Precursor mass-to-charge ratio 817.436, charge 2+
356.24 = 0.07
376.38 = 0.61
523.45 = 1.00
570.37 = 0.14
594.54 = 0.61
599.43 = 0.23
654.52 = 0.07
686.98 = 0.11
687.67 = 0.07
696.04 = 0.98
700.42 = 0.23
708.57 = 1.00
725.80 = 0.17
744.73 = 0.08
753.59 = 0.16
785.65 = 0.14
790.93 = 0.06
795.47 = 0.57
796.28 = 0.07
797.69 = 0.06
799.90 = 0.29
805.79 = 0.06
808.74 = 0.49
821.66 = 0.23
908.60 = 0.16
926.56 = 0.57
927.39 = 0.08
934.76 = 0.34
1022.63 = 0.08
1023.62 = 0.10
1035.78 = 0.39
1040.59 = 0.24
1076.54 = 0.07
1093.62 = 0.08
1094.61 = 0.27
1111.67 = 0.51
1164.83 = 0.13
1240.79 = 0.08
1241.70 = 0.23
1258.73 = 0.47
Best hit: GADPEETILNAFK[TMT6plex] (firm)
Modifications: a TMT 6/10/11-plex tag on K13 | Bonds covered: 10 of 12 | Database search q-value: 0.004 | Source protein: Myosin regulatory light chain 2, ventricular/cardiac muscle isoform (Myl2, P51667) | Protein positions: 92-104 | Organism: Mus musculus
Interpreted peaks: {"y4": 708.57, "y2": 523.45, "y10^2": 696.04, "y1": 376.38, "y3": 594.54, "b9": 926.56, "b8-H2O": 795.47, "b11": 1111.67, "p-H2O^2": 808.74, "b12": 1258.73, "y7": 1035.78, "y6": 934.76, "b11-NH3": 1094.61, "b10": 1040.59, "b6": 599.43, "b7": 700.42, "y5": 821.66, "b12-NH3": 1241.70, "y11^2": 753.59, "b9-H2O": 908.60, "y8": 1164.83, "y10-H2O^2": 686.98, "b10-NH3": 1023.62, "b9 13C": 927.39, "b12-H2O": 1240.79, "y11-H2O^2": 744.73, "b11-H2O": 1093.62, "b10-H2O": 1022.63, "b8-H2O 13C": 796.28}

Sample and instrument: The biological material was derived from Mus musculus. Recorded for this sample: strain: Diversity Outbred; material: heart; mixed in run: 10 mice of ages 6, 12 and 18 months, both sexes. The sample was digested using trypsin. Fragment spectra were generated by CID and measured on Orbitrap Fusion. The fragment scans are low resolution (about ±0.5 m/z).